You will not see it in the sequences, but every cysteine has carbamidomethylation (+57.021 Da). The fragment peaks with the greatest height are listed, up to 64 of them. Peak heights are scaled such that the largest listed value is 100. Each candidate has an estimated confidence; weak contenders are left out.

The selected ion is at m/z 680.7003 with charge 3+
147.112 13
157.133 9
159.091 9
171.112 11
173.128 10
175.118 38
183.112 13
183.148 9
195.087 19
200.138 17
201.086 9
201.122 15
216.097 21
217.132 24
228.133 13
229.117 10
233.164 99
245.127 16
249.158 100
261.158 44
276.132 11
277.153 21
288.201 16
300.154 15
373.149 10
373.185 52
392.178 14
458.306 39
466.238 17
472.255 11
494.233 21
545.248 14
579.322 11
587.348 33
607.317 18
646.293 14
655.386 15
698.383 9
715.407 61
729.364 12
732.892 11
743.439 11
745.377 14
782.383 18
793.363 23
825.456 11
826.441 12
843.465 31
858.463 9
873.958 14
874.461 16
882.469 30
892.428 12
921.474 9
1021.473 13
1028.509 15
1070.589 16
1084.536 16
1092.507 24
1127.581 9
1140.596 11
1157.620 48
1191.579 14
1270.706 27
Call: YLDALGHLSNLQQEGLIR (firm)
Mods: none | Calculated mass: 2039.0800 Da | Error: -0.4 ppm | Share of listed intensity explained: 52% | Cleavages seen: 13 of 17 | Organism: Sparus aurata | Observed mass: 2039.079 Da | Residues whose order the peaks leave open: Y1-L2, A4-L5, G6-H7, G15-L16
Assignments: 171.112 (LG internal); 173.128 (LS-CO internal); 175.118 (y1); 183.112 (LS-H2O internal); 195.087 (GH internal); 200.138 (NL-CO internal); 201.122 (LS internal); 228.133 (NL internal); 229.117 (LD internal); 249.158 (a2); 277.153 (b2); 288.201 (y2); 300.154 (LDA internal); 392.178 (b3); 458.306 (y4); 587.348 (y5); 698.383 (y6-NH3); 715.407 (y6); 732.892 (y13++); 825.456 (y7-H2O); 826.441 (y7-NH3); 843.465 (y7); 873.958 (y16-NH3++); 874.461 (y16-NH3++ M+1); 882.469 (y16++); 1070.589 (y9); 1084.536 (b10); 1140.596 (y10-NH3); 1157.620 (y10); 1270.706 (y11)
Likely interfering peptide: FLSQPFQVAEVFTGHM[+15.9949]GK (3+), giving 147.112 (y1); 261.158 (b2); 545.248 (y5); 646.293 (y6); 793.363 (y7); 892.428 (y8); 1021.473 (y9); 1092.507 (y10); 1191.579 (y11)

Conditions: The sample material stems from Sparus aurata. The sample: material: skin mucus; treatment: hypoxia. Protease used: trypsin. Acquisition was done on Q Exactive.